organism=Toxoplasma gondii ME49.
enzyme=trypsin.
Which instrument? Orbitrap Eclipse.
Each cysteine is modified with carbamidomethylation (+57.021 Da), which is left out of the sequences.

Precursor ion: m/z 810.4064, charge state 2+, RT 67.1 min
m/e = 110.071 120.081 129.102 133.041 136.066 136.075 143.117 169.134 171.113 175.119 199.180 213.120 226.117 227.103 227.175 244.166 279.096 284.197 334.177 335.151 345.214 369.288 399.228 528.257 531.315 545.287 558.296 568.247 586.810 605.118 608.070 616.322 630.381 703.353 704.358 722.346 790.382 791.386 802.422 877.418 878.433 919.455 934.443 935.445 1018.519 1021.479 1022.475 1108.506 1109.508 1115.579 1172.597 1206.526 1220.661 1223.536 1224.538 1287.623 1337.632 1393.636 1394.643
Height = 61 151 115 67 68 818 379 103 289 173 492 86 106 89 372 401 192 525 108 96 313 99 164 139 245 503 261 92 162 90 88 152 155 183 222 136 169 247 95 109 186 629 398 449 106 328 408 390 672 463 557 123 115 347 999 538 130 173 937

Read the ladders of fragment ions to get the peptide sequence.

Precursor (2+) at m/z 810.4064: neutral mass 1618.798 Da.

y series, read from the C-terminus, beginning at water plus a proton (19.018):
y1 175.119: +156.101 = R
y2 335.151: +160.032 = C(+57.02)
y4 545.287: +210.136 = possibly L/I + P
y5 616.322: +71.035 = A
y6 703.353: +87.031 = S
y7 790.382: +87.029 = S
y8 877.418: +87.036 = S
y9 934.443: +57.025 = G
y10 1021.479: +87.036 = S
y11 1108.506: +87.027 = S
y12 1223.536: +115.030 = D
y14 1393.636: +170.100 = possibly A + V, or G + L/I
Step from the last y ion to MH+: 226.17 = perhaps L/I + L/I

b ladder from the N-terminus, baseline proton = 1.007:
b2 227.175: +226.168 = perhaps L/I + L/I
b3 284.197: +57.022 = G
b ion 1172.597: +888.400 = an open gap
Step from the final b ion to the whole peptide (MH+ - H2O): 429.20 = an open gap

Between the cleavages of b 284.197 and y 1223.536, by the precursor mass: 113.08 = L/I
Between the cleavages of b 1172.597 and y 545.287, by the precursor mass: 97.07 = P
Between the cleavages of b 1172.597 and y 335.151, by the precursor mass: 113.06 = L/I

The steps fix [226.168]GLDSSGSSSAPLCR, where a mass stands for residues that they leave open. I and L are not distinguished.

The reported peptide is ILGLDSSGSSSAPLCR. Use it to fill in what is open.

- IL: calculated 226.168, observed 226.168
Its calculated mass is 1618.798 Da, and the precursor gives 1618.798.

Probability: 0.99
Peak identities: {"b13+": 1172.597, "b3+": 284.197, "y4+": 545.287, "a2+": 199.180, "y9+ iso1": 935.445, "y10+ iso1": 1022.475, "y9+": 934.443, "y11+": 1108.506, "b2+": 227.175, "y12+": 1223.536, "y10+": 1021.479, "y6+": 703.353, "y14+": 1393.636, "y1+": 175.119, "y7+": 790.382, "y5+": 616.322, "y4-NH3+": 528.257, "y8+": 877.418, "y2+": 335.151, "C(cam) immonium": 133.041}